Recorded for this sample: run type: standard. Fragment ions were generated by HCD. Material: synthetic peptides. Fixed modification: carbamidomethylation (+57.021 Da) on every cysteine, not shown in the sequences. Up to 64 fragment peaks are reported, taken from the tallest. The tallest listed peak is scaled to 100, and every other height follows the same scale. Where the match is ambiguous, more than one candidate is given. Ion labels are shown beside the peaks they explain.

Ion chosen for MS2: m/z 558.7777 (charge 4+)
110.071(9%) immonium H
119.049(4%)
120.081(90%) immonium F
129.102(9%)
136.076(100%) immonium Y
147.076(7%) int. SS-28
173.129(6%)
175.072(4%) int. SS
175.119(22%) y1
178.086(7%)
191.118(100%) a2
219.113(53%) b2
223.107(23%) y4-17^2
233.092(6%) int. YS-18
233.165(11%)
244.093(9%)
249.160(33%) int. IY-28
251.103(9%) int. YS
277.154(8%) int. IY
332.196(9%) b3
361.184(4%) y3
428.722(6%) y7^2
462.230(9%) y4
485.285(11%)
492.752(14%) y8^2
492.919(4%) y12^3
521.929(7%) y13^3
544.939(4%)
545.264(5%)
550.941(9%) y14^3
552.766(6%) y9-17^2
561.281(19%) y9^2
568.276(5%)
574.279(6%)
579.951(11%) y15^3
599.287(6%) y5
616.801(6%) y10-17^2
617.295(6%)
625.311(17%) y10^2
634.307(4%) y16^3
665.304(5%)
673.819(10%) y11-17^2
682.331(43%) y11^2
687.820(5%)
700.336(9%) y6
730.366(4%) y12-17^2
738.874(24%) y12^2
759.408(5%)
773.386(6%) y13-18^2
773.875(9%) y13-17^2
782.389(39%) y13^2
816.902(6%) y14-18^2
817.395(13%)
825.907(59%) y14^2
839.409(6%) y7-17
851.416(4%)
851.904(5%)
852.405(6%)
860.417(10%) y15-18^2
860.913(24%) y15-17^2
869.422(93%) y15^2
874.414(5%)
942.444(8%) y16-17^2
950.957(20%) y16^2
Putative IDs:
  AFIYSSSLNQHQRTHTGER | almost certain, 99%
Formula: C95H146N32O31; Monoisotopic mass: 2231.0832 Da; Precursor error: -0.7 ppm; Precursor neutral mass: 2231.082 Da